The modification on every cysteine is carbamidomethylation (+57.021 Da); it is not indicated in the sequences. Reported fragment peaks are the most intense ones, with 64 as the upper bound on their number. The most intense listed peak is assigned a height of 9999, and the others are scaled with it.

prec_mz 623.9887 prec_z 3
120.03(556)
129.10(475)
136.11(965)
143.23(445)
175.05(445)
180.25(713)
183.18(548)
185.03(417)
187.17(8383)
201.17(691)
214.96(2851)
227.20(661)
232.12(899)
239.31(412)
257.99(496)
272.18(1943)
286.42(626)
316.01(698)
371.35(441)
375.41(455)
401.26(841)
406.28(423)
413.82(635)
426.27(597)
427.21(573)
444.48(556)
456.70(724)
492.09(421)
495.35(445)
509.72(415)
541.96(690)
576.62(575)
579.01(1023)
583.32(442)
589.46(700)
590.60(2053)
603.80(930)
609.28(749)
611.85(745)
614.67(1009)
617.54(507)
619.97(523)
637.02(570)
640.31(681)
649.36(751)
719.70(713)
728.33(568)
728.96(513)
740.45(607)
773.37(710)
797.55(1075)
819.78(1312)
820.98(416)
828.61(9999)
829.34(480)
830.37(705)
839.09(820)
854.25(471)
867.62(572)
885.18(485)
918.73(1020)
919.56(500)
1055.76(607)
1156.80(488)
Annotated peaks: y(3) +VEK = 375.41; y(4)(2+) +S = 232.12; y(6) +GA = 590.60; y(10) = 918.73; y(11) +H = 1055.76; y(12) +T = 1156.80; y(12)(2+) = 579.01; y(13)(2+) +A = 614.67; y(17)(2+) = 828.61; y(18)(2+) +I = 885.18; b(3) +TIA = 286.42; y(4)-H2O = 444.48; y(17)-H2O(2+) = 819.78; b(8)-H2O = 797.55; a(2) = 187.17; y(10) 13C = 919.56
Possible sequences:
1. TIAEDLATHSAGLGASVEK (99%)
Matched intensity: 49%
Bond coverage: 10 of 18
Residues whose order the peaks leave open: E4-L6, S10-L13, G14-A15, V17-K19

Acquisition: Sample organism: Methylorubrum extorquens PA1. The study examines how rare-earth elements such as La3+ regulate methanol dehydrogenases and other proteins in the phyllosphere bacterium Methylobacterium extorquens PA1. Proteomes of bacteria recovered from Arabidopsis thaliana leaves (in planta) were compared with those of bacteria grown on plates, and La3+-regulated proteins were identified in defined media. Experimental condition: strain: PA1; material: bacterial cells. Proteins were cut into peptides with trypsin. Setup: Orbitrap Fusion, HCD. Fragment masses are of low resolution, good to about 0.5 m/z.